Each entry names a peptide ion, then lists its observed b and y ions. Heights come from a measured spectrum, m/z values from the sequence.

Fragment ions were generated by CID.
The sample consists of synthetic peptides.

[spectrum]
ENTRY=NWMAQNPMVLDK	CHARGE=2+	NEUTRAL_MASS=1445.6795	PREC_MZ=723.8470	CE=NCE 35
262.140  0.09 [y2] | 301.130  0.31 [b2] | 375.224  0.31 [y3] | 432.170  0.41 [b3] | 472.747  0.01 [y8 2+] | 474.292  0.08 [y4] | 503.207  0.21 [b4] | 508.266  0.02 [y9 2+] | 573.786  0.02 [y10 2+] | 605.333  0.02 [y5]
631.266  0.16 [b5] | 666.826  0.09 [y11 2+] | 702.385  0.45 [y6] | 745.309  0.15 [b6] | 816.428  0.40 [y7] | 842.361  0.01 [b7] | 944.487  0.43 [y8] | 973.402  0.04 [b8] | 1015.524  0.90 [y9] | 1072.470  0.31 [b9]
1146.565  1.00 [y10] | 1185.554  0.19 [b10] | 1300.581  0.12 [b11] | 1332.644  0.01 [y11]

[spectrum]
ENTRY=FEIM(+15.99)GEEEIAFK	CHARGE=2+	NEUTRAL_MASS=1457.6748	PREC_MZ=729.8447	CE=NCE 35
277.118  0.23 [b2] | 294.181  0.07 [y2] | 365.218  0.16 [y3] | 368.697  0.01 [y6 2+] | 390.202  0.12 [b3] | 461.729  0.01 [y8 2+] | 478.302  0.09 [y4] | 535.247  0.04 [y9 2+] | 537.238  0.17 [b4] | 591.789  1.00 [y10 2+]
594.259  0.02 [b5] | 607.345  0.05 [y5] | 656.310  0.02 [y11 2+] | 723.302  0.01 [b6] | 736.388  0.08 [y6] | 852.344  0.03 [b7] | 865.430  0.06 [y7] | 922.452  0.68 [y8] | 981.387  0.06 [b8] | 1069.487  0.48 [y9]
1094.471  0.13 [b9] | 1165.508  0.10 [b10] | 1182.571  0.27 [y10] | 1311.614  0.01 [y11] | 1312.577  0.08 [b11]

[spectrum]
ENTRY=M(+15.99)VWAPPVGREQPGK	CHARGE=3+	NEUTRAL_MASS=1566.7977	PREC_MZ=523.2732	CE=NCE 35
204.134  0.01 [y2] | 215.126  0.01 [y4 2+] | 247.111  0.08 [b2] | 301.187  0.01 [y3] | 386.209  0.01 [y7 2+] | 429.246  0.01 [y4] | 433.190  0.06 [b3] | 435.743  0.01 [y8 2+] | 484.270  0.02 [y9 2+] | 504.228  0.05 [b4]
532.796  0.23 [y10 2+] | 558.288  0.01 [y5] | 568.315  0.30 [y11 2+] | 570.287  0.01 [b10 2+] | 601.280  0.01 [b5] | 634.316  0.01 [b11 2+] | 661.354  1.00 [y12 2+] | 682.843  0.01 [b12 2+] | 698.333  0.01 [b6] | 710.888  0.05 [y13 2+]
711.353  0.05 [b13 2+] | 714.389  0.01 [y6] | 771.411  0.01 [y7] | 797.401  0.01 [b7] | 870.479  0.01 [y8] | 967.532  0.01 [y9] | 1064.585  0.01 [y10]

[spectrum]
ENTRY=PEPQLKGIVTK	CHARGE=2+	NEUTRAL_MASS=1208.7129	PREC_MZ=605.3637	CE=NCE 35
227.103  0.05 [b2] | 248.160  0.02 [y2] | 259.171  0.01 [y5 2+] | 323.218  0.01 [y6 2+] | 324.155  0.01 [b3] | 347.200  0.02 [b6 2+] | 347.229  0.02 [y3] | 452.214  0.01 [b4] | 460.313  0.01 [y4] | 481.787  0.01 [b9 2+]
492.316  1.00 [y9 2+] | 517.334  0.05 [y5] | 532.311  0.03 [b10 2+] | 556.837  0.02 [y10 2+] | 565.298  0.03 [b5] | 645.429  0.03 [y6] | 693.393  0.02 [b6] | 750.414  0.01 [b7] | 758.513  0.04 [y7] | 863.499  0.01 [b8]
886.572  0.01 [y8] | 962.567  0.03 [b9] | 983.625  0.24 [y9] | 1063.615  0.02 [b10] | 1112.667  0.01 [y10]